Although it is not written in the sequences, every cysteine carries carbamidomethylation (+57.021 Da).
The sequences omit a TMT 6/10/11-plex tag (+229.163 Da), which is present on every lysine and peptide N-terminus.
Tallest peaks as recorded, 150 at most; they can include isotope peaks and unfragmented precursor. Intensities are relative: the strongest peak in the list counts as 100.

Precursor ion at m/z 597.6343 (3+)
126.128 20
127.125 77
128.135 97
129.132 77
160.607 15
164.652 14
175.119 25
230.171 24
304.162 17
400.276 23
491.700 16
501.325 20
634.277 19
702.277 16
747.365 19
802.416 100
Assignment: AVTEGDIELSNEER
Confidence: 0.99
Formula: C71[13C]4H124N19[15N]O30 | Calculated mass: 1789.8897 Da | Precursor mass error: -4.8 ppm | Share of listed intensity explained: 89% | Cleavages seen: 7 of 13 | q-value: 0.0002 | Stretches of unproven order: A1-V2, E4-D6, I7-E8, S10-E12
Fragment annotation: 802.416: b6; 128.135: reporter ion; 127.125: reporter ion; 129.132: reporter ion; 175.119: y1; 230.171: tag ion; 400.276: b2; 501.325: b3; 126.128: reporter ion; 634.277: y5; 747.365: y6; 304.162: y2

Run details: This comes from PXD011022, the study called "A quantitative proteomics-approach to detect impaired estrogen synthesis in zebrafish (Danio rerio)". The sample was sourced from Danio rerio. Conditions of this sample: material: testis; time: 21 days exposure. The enzyme used for digestion was trypsin. The mass spectrometer used for acquisition was Q Exactive.